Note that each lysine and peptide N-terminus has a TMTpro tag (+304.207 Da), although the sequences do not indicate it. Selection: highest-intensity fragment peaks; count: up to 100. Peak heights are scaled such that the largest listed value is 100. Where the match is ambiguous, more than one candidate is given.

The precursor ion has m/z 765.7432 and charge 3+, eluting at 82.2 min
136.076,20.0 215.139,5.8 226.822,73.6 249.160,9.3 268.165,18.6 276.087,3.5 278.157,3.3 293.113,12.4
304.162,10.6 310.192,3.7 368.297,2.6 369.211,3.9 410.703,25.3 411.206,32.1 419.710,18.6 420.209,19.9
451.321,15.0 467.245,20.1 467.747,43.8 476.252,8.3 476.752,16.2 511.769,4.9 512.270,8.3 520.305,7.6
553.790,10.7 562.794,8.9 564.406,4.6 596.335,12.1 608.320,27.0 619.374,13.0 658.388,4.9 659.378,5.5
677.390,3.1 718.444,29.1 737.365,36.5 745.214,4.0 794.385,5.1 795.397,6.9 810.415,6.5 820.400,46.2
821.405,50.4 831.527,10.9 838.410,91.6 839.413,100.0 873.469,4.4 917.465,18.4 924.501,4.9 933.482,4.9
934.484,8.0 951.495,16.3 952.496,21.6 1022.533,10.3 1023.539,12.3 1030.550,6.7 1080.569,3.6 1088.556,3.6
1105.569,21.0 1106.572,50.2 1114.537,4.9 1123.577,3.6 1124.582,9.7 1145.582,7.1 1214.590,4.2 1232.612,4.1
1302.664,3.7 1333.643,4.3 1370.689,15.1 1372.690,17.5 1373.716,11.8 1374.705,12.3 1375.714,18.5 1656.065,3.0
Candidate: NTVVIMTSN(deam)LGSDLIQER
Confidence: 90%
Modified residues: deamidation on N9; Molecular formula: C91[13C]7H168N24[15N]2O34S; Calculated mass: 2294.2113 Da; Share of listed intensity explained: 10%; Cleavages seen: 10 of 17; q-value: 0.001; Neutral mass: 2294.208 Da; Residues the ladder does not order: N1-T2, M6-T7, G11-D13, L14-Q16, E17-R18
Assigned peaks:
718.444: b4
917.465: y8
619.374: b3
831.527: b5
304.162: y2
520.305: b2
1145.582: y10
1030.550: y9
658.388: y5
1214.590: y11-H2O
1232.612: y11

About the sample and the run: Enzymatic digestion was performed using trypsin. The spectra were recorded on Orbitrap Fusion Lumos.